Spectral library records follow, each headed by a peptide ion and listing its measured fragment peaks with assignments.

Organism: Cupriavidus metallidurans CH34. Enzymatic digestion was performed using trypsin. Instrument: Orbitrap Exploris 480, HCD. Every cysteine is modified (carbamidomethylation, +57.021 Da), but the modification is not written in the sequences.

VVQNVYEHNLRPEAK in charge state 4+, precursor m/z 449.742
171.149 (1.00) <a2>, 159.091 (0.82), 628.822 (0.50) <y10^2>, 482.770 (0.47) <y8^2>, 827.472 (0.41) <y7>, 218.150 (0.32) <y2>
186.124 (0.31), 157.097 (0.28), 420.884 (0.23), 646.333 (0.22), 199.143 (0.20) <b2>, 828.463 (0.19)
547.294 (0.19) <y9^2>, 682.329 (0.19), 289.163 (0.18), 527.602 (0.18), 419.208 (0.18), 228.133 (0.18)
504.251 (0.18), 964.537 (0.18) <y8>, 195.087 (0.17), 226.080 (0.16), 243.109 (0.16), 418.203 (0.16)
532.293 (0.15), 444.246 (0.15) <y4>, 175.119 (0.15), 678.857 (0.14), 860.434 (0.14), 713.423 (0.14) <y6>
225.098 (0.14), 735.378 (0.14) <y12^2>, 538.282 (0.13) <y9-H2O^2>, 584.313 (0.12), 527.271 (0.12), 582.301 (0.12)
1093.576 (0.12) <y9>, 531.287 (0.12), 325.149 (0.12), 790.896 (0.12) <y13-NH3^2>, 297.156 (0.12), 155.081 (0.12)
495.204 (0.11), 414.880 (0.11), 965.515 (0.11), 187.087 (0.11), 324.130 (0.11), 474.257 (0.11) <y8-NH3^2>
630.311 (0.11), 494.201 (0.11), 181.061 (0.10), 600.347 (0.10) <y5>, 645.332 (0.10), 529.269 (0.10)
214.118 (0.10), 200.141 (0.10) <y2-H2O>, 246.155 (0.10), 727.355 (0.10), 611.301 (0.10), 633.818 (0.09)
521.928 (0.09), 306.118 (0.09), 1256.630 (0.09) <y10>, 718.350 (0.09), 293.112 (0.09), 280.129 (0.09)
582.792 (0.09), 211.108 (0.08), 521.595 (0.08), 620.314 (0.08) <y10-NH3^2>, 1257.666 (0.08), 513.213 (0.08)
477.189 (0.08), 170.060 (0.07), 628.309 (0.07), 678.354 (0.07) <y11^2>, 254.150 (0.07), 619.814 (0.07) <y10-H2O^2>
681.829 (0.07), 1007.499 (0.07), 272.134 (0.07), 861.420 (0.07), 512.211 (0.07), 235.143 (0.07)
171.112 (0.07), 814.360 (0.07), 476.184 (0.06), 726.863 (0.06) <y12-NH3^2>, 249.097 (0.06), 418.718 (0.06)
242.113 (0.06), 332.232 (0.06), 185.092 (0.06), 198.086 (0.06), 589.302 (0.06), 393.155 (0.06)
292.660 (0.06), 699.385 (0.06), 747.389 (0.06), 741.367 (0.06)
Certainty: 99%

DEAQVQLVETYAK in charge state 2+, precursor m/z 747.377
245.077 (1.00) <b2>, 1021.500 (0.63), 893.482 (0.62), 908.413 (0.52), 217.082 (0.46) <a2>, 1040.554 (0.45)
216.098 (0.38), 175.119 (0.38), 506.240 (0.37), 200.103 (0.36), 951.516 (0.32) <y8>, 316.113 (0.32) <b3>
213.087 (0.31), 611.308 (0.29) <y5>, 1050.575 (0.28) <y9>, 1278.637 (0.25), 482.263 (0.25) <y4>, 572.835 (0.25)
1120.558 (0.23), 159.113 (0.23), 1041.545 (0.23), 207.112 (0.22), 444.173 (0.22) <b4>, 326.169 (0.21)
934.490 (0.21) <y8-NH3>, 823.458 (0.19) <y7>, 722.317 (0.18), 710.375 (0.18) <y6>, 952.502 (0.18), 454.273 (0.17)
683.446 (0.16), 356.156 (0.16), 737.443 (0.16), 1051.595 (0.16), 188.103 (0.16), 228.134 (0.16)
218.150 (0.15) <y2>, 648.309 (0.15), 1067.489 (0.14), 185.092 (0.14), 187.107 (0.14), 821.389 (0.13)
1221.594 (0.13), 601.337 (0.13), 1168.643 (0.12), 308.164 (0.12), 371.241 (0.12), 315.166 (0.12)
183.149 (0.11), 381.214 (0.11) <y3>, 333.140 (0.11), 486.309 (0.11), 235.108 (0.11), 171.077 (0.11)
1080.517 (0.11), 183.113 (0.11), 171.112 (0.10), 907.410 (0.10), 254.150 (0.10), 244.093 (0.10)
197.129 (0.10), 681.406 (0.10), 341.222 (0.10), 796.375 (0.10), 865.417 (0.10), 795.380 (0.10)
242.186 (0.09), 455.225 (0.09), 374.169 (0.09), 183.077 (0.09), 1180.593 (0.09), 329.146 (0.08) <int(EAQ)>
200.140 (0.08) <y2-H2O>, 589.302 (0.08), 1150.556 (0.08), 240.134 (0.08), 584.834 (0.08), 214.157 (0.08)
876.458 (0.08), 864.397 (0.08), 1291.677 (0.08), 1242.622 (0.07), 738.884 (0.07), 836.507 (0.07)
298.104 (0.07) <b3-H2O>, 367.160 (0.07), 860.438 (0.07), 181.061 (0.07), 317.217 (0.07), 173.092 (0.07)
567.309 (0.07), 213.159 (0.07), 543.240 (0.07) <b5>, 1000.587 (0.07), 339.242 (0.07), 536.258 (0.07)
1161.632 (0.07) <y10-NH3>, 964.480 (0.07), 761.360 (0.06), 553.305 (0.06)
Certainty: 99%